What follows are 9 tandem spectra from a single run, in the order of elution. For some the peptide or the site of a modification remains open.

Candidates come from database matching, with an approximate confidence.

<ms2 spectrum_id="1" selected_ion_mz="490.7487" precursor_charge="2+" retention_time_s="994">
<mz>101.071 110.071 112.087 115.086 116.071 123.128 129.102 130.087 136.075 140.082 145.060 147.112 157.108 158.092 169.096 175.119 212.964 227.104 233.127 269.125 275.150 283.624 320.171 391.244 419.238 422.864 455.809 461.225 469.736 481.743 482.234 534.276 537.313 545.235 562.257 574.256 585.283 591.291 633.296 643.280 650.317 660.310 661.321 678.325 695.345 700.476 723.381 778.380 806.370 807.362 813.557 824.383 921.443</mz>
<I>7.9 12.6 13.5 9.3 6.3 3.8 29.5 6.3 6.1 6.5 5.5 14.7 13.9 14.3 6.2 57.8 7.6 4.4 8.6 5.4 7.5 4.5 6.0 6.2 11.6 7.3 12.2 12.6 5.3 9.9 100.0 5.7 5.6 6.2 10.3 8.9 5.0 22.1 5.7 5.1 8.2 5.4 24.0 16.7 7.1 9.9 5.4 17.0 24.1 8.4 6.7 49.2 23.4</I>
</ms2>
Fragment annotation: y1 (175.119), y4 (562.257), y5 (661.321), y6 (824.383), b2 (320.171), b3 (419.238), b4 (591.291), b5 (678.325), b6 (806.370), y1-H2O (157.108), y1-NH3 (158.092), y4-NH3 (545.235), y6-NH3 (807.362), b4-NH3 (574.256), b5-H2O (660.310), a3 (391.244), a6 (778.380), parent-H2O²⁺ (481.743), parent-NH3²⁺ (482.234), immonium Q (101.071), immonium R-NH3 (112.087), immonium Y (136.075)
Peptide call: RYVD[+57.0215]SQR
Match probability: 75%

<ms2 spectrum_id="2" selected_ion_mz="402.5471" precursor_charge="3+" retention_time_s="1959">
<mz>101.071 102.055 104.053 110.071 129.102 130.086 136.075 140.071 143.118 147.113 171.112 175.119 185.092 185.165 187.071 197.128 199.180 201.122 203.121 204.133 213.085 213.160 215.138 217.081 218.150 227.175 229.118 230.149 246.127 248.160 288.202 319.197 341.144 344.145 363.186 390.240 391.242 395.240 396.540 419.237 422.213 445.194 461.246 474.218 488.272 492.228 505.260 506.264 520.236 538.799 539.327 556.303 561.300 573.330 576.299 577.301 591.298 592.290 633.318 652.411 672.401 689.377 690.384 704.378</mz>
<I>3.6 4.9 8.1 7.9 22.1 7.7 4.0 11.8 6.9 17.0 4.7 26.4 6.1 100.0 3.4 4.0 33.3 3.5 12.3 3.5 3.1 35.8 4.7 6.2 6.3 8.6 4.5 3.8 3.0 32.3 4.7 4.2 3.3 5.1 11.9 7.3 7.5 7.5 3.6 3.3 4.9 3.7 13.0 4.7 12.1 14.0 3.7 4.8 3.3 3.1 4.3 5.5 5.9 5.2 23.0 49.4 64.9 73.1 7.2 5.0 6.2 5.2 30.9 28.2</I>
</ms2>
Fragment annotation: y1 (147.113), y4 (539.327), y5 (652.411), y6²⁺ (395.240), y8²⁺ (488.272), y9²⁺ (538.799), y1-H2O (129.102), y1-NH3 (130.086), b2-H2O (213.085), a1 (102.055), parent-H2O³⁺ (396.540), immonium H (110.071)
Peptide call: ETGEHLVH[+57.0215]VK
Match probability: 40%

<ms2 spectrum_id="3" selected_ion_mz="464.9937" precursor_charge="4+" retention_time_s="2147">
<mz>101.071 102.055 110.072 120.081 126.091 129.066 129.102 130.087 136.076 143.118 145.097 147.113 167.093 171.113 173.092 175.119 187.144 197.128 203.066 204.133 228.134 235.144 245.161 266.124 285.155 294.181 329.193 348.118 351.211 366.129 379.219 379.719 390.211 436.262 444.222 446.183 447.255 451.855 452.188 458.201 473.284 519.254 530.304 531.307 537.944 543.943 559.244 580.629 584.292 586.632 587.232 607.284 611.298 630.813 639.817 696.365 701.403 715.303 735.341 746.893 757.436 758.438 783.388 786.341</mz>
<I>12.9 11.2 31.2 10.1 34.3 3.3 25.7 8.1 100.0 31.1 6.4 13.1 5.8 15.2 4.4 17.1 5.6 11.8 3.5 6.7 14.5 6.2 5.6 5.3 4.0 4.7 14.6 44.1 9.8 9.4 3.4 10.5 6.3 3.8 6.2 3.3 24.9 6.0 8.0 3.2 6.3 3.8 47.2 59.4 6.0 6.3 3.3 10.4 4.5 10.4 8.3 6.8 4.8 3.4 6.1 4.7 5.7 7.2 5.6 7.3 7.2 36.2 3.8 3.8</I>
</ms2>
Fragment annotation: y1 (147.113), y2 (294.181), y6 (783.388), y10²⁺ (611.298), y11²⁺ (639.817), y12²⁺ (696.365), y13²⁺ (746.893), y14³⁺ (543.943), y16³⁺ (586.632), b3 (228.134), y1-NH3 (130.087), y11-H2O²⁺ (630.813), a2 (129.102), immonium H (110.072), immonium F (120.081)
Peptide call: VGAHTLGTVHTH[+57.0215]SAHFK
Match probability: 35%
Competing matches: VGAHTLGTVHTHSAH[+57.0215]FK 35%

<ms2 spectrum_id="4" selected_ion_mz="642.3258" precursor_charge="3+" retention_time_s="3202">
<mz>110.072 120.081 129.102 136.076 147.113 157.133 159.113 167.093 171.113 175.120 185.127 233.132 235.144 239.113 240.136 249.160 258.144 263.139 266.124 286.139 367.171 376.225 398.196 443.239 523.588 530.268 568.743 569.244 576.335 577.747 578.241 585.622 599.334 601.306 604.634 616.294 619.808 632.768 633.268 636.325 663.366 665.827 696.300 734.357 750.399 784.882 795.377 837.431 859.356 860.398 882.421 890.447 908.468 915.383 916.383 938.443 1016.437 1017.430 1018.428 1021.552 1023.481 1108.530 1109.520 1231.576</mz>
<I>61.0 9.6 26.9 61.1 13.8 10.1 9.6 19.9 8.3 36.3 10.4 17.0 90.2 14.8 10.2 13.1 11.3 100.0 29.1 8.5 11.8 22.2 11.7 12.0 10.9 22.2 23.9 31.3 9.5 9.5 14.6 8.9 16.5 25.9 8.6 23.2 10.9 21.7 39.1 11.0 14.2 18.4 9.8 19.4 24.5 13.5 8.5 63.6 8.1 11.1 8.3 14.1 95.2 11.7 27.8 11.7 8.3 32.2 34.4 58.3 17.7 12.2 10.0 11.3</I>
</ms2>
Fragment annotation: y1 (175.120), y4 (443.239), y5 (530.268), y6 (601.306), y7 (795.377), y7²⁺ (398.196), y8 (882.421), y11 (1231.576), y11²⁺ (616.294), y12²⁺ (665.827), y13²⁺ (734.357), y14²⁺ (784.882), y16³⁺ (585.622), y17³⁺ (604.634), b2 (171.113), b3 (258.144), b3-H2O (240.136), parent-H2O³⁺ (636.325), immonium H (110.072), immonium F (120.081)
Peptide call: LGSVTHVTTFSH[+57.0215]ASPGNR
Match probability: 90%

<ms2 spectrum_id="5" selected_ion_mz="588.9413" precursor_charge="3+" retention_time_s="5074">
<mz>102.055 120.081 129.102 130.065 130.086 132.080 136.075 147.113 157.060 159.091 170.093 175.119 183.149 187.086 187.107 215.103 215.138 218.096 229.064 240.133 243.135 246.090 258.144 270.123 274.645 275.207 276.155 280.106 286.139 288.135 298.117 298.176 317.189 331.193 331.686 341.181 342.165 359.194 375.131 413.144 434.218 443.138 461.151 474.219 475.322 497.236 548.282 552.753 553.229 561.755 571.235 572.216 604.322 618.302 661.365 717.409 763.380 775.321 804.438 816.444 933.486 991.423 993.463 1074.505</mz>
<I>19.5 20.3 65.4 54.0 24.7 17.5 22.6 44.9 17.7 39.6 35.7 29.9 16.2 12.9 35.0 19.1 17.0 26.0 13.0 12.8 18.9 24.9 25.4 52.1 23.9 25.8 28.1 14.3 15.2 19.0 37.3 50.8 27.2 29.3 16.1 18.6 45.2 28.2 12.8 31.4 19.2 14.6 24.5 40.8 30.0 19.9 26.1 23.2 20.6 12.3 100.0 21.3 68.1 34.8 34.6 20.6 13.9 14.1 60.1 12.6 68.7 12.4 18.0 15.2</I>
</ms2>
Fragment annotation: y1 (147.113), y2 (275.207), y4 (475.322), y6 (763.380), y8 (993.463), y8²⁺ (497.236), y9²⁺ (561.755), y10²⁺ (618.302), y1-H2O (129.102), y1-NH3 (130.086), y9-H2O²⁺ (552.753), b2-H2O (298.117), b3-H2O (413.144), a1 (102.055), a2 (288.135), immonium W (159.091)
Peptide call: EWDVLETEC[+47.9847]HSLKK
Match probability: 90%

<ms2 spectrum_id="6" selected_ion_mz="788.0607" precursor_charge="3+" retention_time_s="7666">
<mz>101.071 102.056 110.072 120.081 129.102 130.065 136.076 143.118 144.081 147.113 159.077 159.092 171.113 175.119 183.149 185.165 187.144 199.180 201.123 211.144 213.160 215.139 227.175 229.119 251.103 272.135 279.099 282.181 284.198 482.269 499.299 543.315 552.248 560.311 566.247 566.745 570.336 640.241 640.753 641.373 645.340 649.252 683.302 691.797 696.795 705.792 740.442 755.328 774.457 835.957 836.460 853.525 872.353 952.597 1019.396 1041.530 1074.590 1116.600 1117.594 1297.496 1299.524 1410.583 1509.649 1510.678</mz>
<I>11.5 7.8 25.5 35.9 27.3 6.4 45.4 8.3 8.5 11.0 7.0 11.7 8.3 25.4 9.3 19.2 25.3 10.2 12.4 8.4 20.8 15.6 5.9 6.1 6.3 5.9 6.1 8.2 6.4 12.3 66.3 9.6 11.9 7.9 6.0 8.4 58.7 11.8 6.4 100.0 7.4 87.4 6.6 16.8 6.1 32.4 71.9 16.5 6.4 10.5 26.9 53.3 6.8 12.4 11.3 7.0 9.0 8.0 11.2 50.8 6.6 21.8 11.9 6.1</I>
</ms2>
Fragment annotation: y1 (175.119), y4 (499.299), y5 (570.336), y6 (641.373), y7 (740.442), y8 (853.525), y9 (952.597), b2 (159.077), b11 (1297.496), b11²⁺ (649.252), b12 (1410.583), b12²⁺ (705.792), b13 (1509.649), b13²⁺ (755.328), y2-NH3 (272.135), y4-NH3 (482.269), b11-H2O²⁺ (640.241), b12-H2O²⁺ (696.795), int. VA-CO (143.118), int. VA (171.113), int. PL-CO (183.149), int. IV-CO (185.165), int. DI-CO (201.123), int. PL (211.144), int. IV (213.160), int. DI (229.119), int. YD-CO (251.103), int. YD (279.099), int. APL (282.181), int. LVA (284.198), immonium E (102.056), immonium H (110.072), immonium F (120.081), immonium Y (136.076)
Peptide call: TGSETH[+57.0215]SDFYDIVLVAAPLNR
Match probability: 40%
Competing matches: TGSETHSD[+57.0215]FYDIVLVAAPLNR 15%; TGSE[+57.0215]THSDFYDIVLVAAPLNR 15%

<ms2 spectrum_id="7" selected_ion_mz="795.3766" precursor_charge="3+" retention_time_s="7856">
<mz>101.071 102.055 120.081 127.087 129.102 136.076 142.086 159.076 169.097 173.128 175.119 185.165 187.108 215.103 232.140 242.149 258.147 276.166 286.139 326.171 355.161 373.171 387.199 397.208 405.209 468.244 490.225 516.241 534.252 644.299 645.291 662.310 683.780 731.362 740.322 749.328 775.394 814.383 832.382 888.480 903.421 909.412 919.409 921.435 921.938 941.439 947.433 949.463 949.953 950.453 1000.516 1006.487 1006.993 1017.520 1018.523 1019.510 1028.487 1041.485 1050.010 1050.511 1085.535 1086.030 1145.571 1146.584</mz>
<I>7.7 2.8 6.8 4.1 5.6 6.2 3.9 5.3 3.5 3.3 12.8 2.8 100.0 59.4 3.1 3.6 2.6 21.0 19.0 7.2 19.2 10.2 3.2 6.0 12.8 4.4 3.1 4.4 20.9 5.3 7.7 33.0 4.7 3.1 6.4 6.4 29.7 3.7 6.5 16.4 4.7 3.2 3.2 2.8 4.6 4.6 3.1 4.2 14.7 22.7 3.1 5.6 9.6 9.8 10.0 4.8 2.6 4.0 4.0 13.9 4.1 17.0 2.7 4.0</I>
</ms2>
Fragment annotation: y1 (175.119), y2 (276.166), y3 (405.209), y4 (534.252), y5 (662.310), y6 (775.394), y7 (888.480), y8 (1017.520), y9 (1145.571), y17²⁺ (1006.487), b2 (215.103), b3 (286.139), b4 (373.171), y3-H2O (387.199), y4-H2O (516.241), y5-H2O (644.299), y18-NH3²⁺ (1041.485), b4-H2O (355.161), b5-H2O (468.244), a2 (187.108), a3 (258.147), int. AS (159.076), int. QL (242.149), immonium Q (101.071), immonium E (102.055), y17²⁺ isotope (1006.993), y8 isotope (1018.523)
Peptide call: DVASLGSQLQDTQELLQEETR, carrying an aluminium ion in place of three protons (+23.958 Da) at an undetermined site
Match probability: 90%

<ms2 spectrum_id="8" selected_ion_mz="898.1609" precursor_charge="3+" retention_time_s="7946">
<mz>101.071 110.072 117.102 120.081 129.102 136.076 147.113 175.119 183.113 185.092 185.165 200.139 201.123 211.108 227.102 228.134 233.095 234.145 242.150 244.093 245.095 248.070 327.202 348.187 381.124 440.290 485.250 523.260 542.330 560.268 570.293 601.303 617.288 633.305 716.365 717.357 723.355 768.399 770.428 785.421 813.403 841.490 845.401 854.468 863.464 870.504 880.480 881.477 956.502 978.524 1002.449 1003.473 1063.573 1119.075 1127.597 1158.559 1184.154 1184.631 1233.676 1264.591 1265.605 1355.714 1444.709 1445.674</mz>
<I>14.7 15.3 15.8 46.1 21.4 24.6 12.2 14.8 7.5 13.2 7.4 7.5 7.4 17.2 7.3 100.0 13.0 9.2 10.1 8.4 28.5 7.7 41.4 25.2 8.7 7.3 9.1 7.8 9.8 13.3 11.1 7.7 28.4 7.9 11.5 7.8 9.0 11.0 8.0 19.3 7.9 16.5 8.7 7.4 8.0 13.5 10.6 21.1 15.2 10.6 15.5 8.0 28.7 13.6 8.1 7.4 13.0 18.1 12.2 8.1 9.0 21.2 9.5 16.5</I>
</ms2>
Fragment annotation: y1 (147.113), y4 (348.187), y6 (560.268), y7 (617.288), y15 (1355.714), b2 (228.134), b3 (327.202), b4 (440.290), y1-H2O (129.102), b2-NH3 (211.108), a2 (200.139), immonium Q (101.071), immonium H (110.072), immonium F (120.081)
Peptide call: VQVLQGLTFTLHPGTVTALVGPN[+0.9840]GSGK
Match probability: 90%

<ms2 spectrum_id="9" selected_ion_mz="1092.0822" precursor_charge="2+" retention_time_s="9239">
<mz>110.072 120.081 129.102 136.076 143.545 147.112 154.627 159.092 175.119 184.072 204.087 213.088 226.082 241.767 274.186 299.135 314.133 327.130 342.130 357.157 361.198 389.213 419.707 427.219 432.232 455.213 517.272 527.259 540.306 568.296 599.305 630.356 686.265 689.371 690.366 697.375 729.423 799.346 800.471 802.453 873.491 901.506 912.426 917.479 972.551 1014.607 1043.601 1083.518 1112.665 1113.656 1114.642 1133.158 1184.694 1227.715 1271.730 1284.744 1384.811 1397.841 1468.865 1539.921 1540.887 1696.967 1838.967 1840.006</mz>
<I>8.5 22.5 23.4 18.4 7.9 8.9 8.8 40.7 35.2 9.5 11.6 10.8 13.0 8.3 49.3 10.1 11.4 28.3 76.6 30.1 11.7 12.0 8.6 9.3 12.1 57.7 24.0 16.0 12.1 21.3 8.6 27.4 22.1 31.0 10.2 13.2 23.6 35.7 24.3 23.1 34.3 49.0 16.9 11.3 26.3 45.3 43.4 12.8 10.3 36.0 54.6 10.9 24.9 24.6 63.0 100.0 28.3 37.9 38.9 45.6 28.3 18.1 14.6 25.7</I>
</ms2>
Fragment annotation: y1 (175.119), y2 (274.186), y3 (389.213), y4 (517.272), y5 (630.356), y6 (729.423), y8 (901.506), y10 (1113.656), y11 (1184.694), y12 (1271.730), y13 (1384.811), b6 (686.265), b7 (799.346), b8 (912.426), b2-H2O (226.082), b3-H2O (327.130), int. TPD (314.133), int. PDE (342.130), int. PDEL (455.213), int. PDELL (568.296)
Peptide call: [+27.9949]-NTTPDELLSAVLTAVLQDVR
Match probability: 75%
Competing matches: NT[+27.9949]TPDELLSAVLTAVLQDVR 10%

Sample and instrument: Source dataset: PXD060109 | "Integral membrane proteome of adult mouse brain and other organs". Source organism: Mus musculus. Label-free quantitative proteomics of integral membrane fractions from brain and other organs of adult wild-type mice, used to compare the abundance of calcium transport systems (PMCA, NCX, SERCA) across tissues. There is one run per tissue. Sample details: genotype: wild type; material: bladder; extract: integral membrane fraction (carbonate-extracted); time: adult. Proteins were proteolysed with trypsin.